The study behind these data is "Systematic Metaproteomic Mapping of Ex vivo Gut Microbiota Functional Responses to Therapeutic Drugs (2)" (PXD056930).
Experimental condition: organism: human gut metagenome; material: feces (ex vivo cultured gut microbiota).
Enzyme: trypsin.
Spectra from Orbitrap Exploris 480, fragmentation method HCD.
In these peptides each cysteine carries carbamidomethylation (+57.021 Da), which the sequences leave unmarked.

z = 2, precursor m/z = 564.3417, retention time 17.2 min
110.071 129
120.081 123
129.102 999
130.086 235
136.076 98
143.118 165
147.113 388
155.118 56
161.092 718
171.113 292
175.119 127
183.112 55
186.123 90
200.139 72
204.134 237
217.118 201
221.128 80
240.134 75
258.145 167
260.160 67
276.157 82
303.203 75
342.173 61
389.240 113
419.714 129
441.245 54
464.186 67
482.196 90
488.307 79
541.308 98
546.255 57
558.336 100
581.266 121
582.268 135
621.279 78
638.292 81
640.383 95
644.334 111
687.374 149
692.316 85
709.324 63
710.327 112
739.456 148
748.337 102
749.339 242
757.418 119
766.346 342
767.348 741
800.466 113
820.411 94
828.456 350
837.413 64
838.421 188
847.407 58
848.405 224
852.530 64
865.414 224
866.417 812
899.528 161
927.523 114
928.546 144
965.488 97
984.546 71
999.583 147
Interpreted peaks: 129.102 y(1)-H2O+, 130.086 y(1)-NH3+, 147.113 y(1)+, 183.112 b(2)-NH3+, 200.139 b(2)+, 240.134 b(3)-NH3+, 258.145 y(2)-H2O+, 276.157 y(2)+, 389.240 y(3)+, 488.307 y(4)+, 541.308 b(6)+, 640.383 b(7)+, 852.530 b(9)+, 928.546 y(9)+, 999.583 y(10)+
Matches:
1. KAGANVVVLEK 99%
Elemental formula: C50H90N14O15
Calculated mass: 1126.6710 Da
Precursor mass error: -1.9 ppm
Matched intensity: 26%
Cleavages seen: 7 of 10
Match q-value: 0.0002
Measured neutral mass: 1126.669 Da